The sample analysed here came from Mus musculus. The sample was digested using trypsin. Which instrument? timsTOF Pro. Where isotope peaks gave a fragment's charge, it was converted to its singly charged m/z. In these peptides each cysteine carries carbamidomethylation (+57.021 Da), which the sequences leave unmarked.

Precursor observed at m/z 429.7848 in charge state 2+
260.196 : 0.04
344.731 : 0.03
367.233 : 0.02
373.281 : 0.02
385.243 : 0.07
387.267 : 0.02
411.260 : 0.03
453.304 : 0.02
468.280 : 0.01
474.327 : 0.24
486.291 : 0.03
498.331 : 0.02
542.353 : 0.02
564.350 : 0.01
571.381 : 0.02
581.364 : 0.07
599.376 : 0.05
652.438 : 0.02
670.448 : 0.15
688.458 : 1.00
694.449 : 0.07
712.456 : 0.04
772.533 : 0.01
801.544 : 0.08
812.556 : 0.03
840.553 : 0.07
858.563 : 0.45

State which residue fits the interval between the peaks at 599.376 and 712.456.
Here the gap is 113.080, a match for leucine or isoleucine (L/I) with its residue mass of 113.084.

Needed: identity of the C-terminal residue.
K, lysine.

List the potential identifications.
GLK(+86.04)TLLK
Estimated probability: 90%

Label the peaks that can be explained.
  260.196 y2
  344.731 y5++
  367.233 b3-H2O
  373.281 y3
  385.243 b3
  468.280 b4-H2O
  474.327 y4
  486.291 b4
  542.353 int LK(+86.04)TL
  571.381 a5
  581.364 b5-H2O
  599.376 b5
  670.448 y5-H2O
  688.458 y5
  694.449 b6-H2O
  712.456 b6
  801.544 y6
  858.563 p

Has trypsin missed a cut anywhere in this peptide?
Zero.